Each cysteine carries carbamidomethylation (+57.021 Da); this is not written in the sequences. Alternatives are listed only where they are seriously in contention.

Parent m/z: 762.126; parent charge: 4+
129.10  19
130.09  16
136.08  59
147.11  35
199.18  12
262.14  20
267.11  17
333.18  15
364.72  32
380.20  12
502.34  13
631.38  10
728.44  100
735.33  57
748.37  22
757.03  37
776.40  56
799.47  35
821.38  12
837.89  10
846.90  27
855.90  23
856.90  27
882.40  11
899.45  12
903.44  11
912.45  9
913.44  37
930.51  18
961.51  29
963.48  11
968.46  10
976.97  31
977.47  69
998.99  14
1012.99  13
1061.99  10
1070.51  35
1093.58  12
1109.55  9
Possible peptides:
1) EHIQEGIVTHTFCGTIEYMAPEILTR | 0.90
Modifications: only the fixed ones | Theoretical neutral mass: 3044.4736 Da | Matched intensity: 48% | Backbone bonds with an ion: 10 of 25 | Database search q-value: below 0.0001 | From protein: Ribosomal protein S6 kinase (LOC113504422, A0A7E5WP50) | Position in protein: 225-250 | Protein's organism: Trichoplusia ni | Neutral mass: 3044.475 Da | Stretches of unproven order: E1-H2, Q4-T15, I23-R26
Fragment annotation: immonium Y 136.08, b2 267.11, y6++ 364.72, b3 380.20, y4 502.34, y5 631.38, y6 728.44, y7 799.47, b15-H2O++ 846.90, b15++ 855.90, b16-H2O++ 903.44, b16++ 912.45, y8 930.51, b17++ 976.97, b17++ isotope 977.47, y9 1093.58

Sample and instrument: Sample species: Trichoplusia ni. Sample conditions: strain: High Five cells; material: purified recombinant human UBR4/KCMF1/CALM1 complex with copurified insect proteins; extract: HisTrap affinity and size-exclusion purification. The peptides come from proteins digested with trypsin. The instrument was Orbitrap Exploris 480, and the fragmentation method was HCD.